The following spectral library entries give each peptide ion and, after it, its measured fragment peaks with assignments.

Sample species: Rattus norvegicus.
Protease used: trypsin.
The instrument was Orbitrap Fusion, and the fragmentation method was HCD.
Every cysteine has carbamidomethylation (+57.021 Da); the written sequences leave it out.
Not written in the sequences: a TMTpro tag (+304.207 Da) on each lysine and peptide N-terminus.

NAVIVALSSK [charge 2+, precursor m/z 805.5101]
120.081=18
136.076=19
157.133=60
159.076=225
169.133=27
173.498=88
173.503=34
175.119=84
185.092=84
185.128=31
185.165=26
197.128=29
201.124=17
212.103=16
213.160=23
230.114=494
230.170=61
232.140=37
232.177=22
233.180=27
240.134=38
242.150=24
284.160=69
298.176=22
301.187=30
305.214=65 (cleaved tag)
315.203=179
323.225=21
325.187=18
327.130=27
328.187=69
328.198=19
329.182=65
336.175=16
341.218=18
343.198=134
345.140=45
345.224=33
355.161=21
369.177=43
373.172=17
388.288=37
391.262=19 (a1)
392.247=16
397.245=34
399.224=18
414.271=25
415.182=22
416.214=19
418.298=19
419.257=70 (b1)
424.255=18
426.198=38
440.214=17
442.266=30
444.209=87
451.320=95 (y1)
452.213=21
458.309=62
462.299=28 (a2)
478.264=16
490.294=100 (b2)
498.219=27
505.330=30
538.352=53 (y2)
539.282=38
543.277=24
557.293=69
561.367=25 (a3)
569.341=19
583.308=25
587.351=217
589.363=134 (b3)
611.303=46
625.383=64 (y3)
702.377=23
702.446=105 (b4)
724.388=28
738.468=36 (y4)
759.399=70
801.515=73 (b5)
809.506=59 (y5)
858.468=43
872.552=57 (b6)
895.487=17
908.573=50 (y6)
937.510=37
938.493=44
955.520=999
985.634=23 (b7)
1021.657=40 (y7)
1036.581=20
1054.588=299
1169.615=301
1268.684=203
1449.877=27
1450.878=29
1452.885=15
1454.894=17
1455.895=22
How sure: almost certain, 99%

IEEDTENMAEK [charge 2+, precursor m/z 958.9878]
121.184=21
122.142=21
136.276=26
138.055=61
139.429=26
145.693=36
170.564=31
173.150=48
173.499=525
175.119=103
185.702=39
186.076=35
199.461=30
204.087=58
213.517=32
221.808=34
229.174=33
230.170=372
232.177=117
233.180=180
246.090=36
248.194=35
257.537=37
275.872=35
293.503=36
305.214=381 (cleaved tag)
323.225=70
348.256=68
376.287=37
388.288=114
390.303=158 (a1)
395.460=45
404.283=75
405.278=42
418.298=305 (b1)
420.241=57
433.273=200
434.257=41
451.320=420 (y1)
475.319=44
508.341=53
519.321=41
547.316=508
547.341=99 (b2)
548.374=37
552.293=65
562.352=44 (y2-H2O)
580.361=127 (y2)
595.298=41
612.325=176
632.404=277
651.399=146 (y3)
659.397=50
660.400=999
663.399=188
675.377=42
676.384=125 (b3)
682.600=36
694.389=44
695.248=38
729.491=64
745.489=95
756.457=81
772.480=55
773.483=911
782.440=80 (y4)
784.602=42
788.948=63
791.409=180 (b4)
819.447=36
820.381=44
820.458=48
889.428=41
892.458=69 (b5)
896.483=84 (y5)
902.486=52
949.498=44
949.985=65 (precursor-H2O++)
965.436=38
968.462=53
1021.498=64 (b6)
1126.575=48 (y7)
1135.543=207 (b7)
1266.582=58 (b8)
1343.020=47
1387.610=35
1440.337=42
1444.434=45
1483.684=49
1604.723=43
1615.565=36
1659.791=44
1742.821=49
1755.833=56
1756.832=106
1759.842=82
1760.844=109
1762.855=140
1799.979=41
How sure: almost certain, 99%

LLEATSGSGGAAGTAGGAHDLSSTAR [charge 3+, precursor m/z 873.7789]
159.077=89 (int GT)
173.497=154
173.502=252
175.119=498 (y1)
186.088=97 (int GGA)
202.083=112 (int GSG)
212.103=126
230.170=289
233.181=159
246.156=97 (y2)
253.094=130 (int HD)
259.104=100 (int GSGG)
269.125=90
305.215=319 (cleaved tag)
321.209=195
328.126=116
330.717=146
346.136=115
366.235=206
390.304=225 (a1)
397.183=93
399.163=102
407.754=211
416.759=230
417.173=107
418.299=890 (b1)
434.235=151 (y4)
434.258=132
438.173=98
442.264=225
443.723=348 (y8++)
451.270=320
451.320=195
471.277=89
479.781=273
480.282=415
508.807=98
509.308=156
521.268=381 (y5)
523.296=136
531.383=643 (b2)
532.302=91
535.305=244
536.263=149 (y11++)
536.763=170 (y11++ isotope)
543.303=95
547.321=544
551.807=136
552.309=181
571.312=119
571.781=207 (y12++)
572.283=250 (y12++ isotope)
580.318=216
589.324=147
589.825=195
616.339=133 (y6-H2O)
622.806=167
634.352=978 (y6)
642.313=112
650.815=158 (y14++)
651.318=196 (y14++ isotope)
660.425=999 (b3)
686.335=96 (y15++)
686.837=144 (y15++ isotope)
703.431=140
731.426=268
731.463=970 (b4)
749.379=562 (y7)
760.405=129
766.507=660
810.443=274
814.500=187 (b5-H2O)
832.511=580 (b5)
886.438=375 (y8)
901.531=210 (b6-H2O)
919.543=219 (b6)
957.473=141 (y9)
976.563=184 (b7)
1014.495=143 (y10)
1015.498=175 (y10 isotope)
1016.606=308
1017.610=326
1063.594=129 (b8)
1071.518=652 (y11)
1072.521=698 (y11 isotope)
1142.555=384 (y12)
1143.558=475 (y12 isotope)
1177.642=101 (b10)
1178.641=188
1200.665=109
1201.666=199
1243.601=119 (y13)
1244.605=201
1248.673=117 (b11)
1249.683=132 (b11 isotope)
1283.613=99
1300.626=351 (y14)
1301.627=523 (y14 isotope)
1371.661=129 (y15)
1372.664=268
How sure: almost certain, 99%